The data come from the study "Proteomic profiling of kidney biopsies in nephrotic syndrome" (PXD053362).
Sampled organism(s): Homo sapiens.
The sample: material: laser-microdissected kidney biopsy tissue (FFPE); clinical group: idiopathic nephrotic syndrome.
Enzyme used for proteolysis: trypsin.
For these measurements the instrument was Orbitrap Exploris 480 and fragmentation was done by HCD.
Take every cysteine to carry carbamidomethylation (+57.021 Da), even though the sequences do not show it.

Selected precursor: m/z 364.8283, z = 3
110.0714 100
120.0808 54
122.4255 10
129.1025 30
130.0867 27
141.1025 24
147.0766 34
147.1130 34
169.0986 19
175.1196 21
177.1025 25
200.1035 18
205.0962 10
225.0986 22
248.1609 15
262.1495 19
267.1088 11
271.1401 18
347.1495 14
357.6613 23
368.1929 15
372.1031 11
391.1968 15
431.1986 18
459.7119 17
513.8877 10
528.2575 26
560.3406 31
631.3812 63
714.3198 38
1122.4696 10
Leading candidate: SSGFGQ(deam)HESR - confident
Mods: deamidation on Q6 | Molecular formula: C44H65N15O18 | Theoretical neutral mass: 1091.4632 Da | Share of listed intensity explained: 53% | Protein match: Filaggrin-2 (FLG2, Q5D862) | Taxon: Homo sapiens
Assignments: imm. H 110.0714 | imm. F 120.0808 | a2 147.0766 | y1 175.1196 | GF-CO internal 177.1025 | GF internal 205.0962 | y2 262.1495 | Q(deam)H internal 267.1088 | y6²⁺ 357.6613 | y3 391.1968 | y7²⁺ 431.1986 | y8²⁺ 459.7119 | y4 528.2575 | y6 714.3198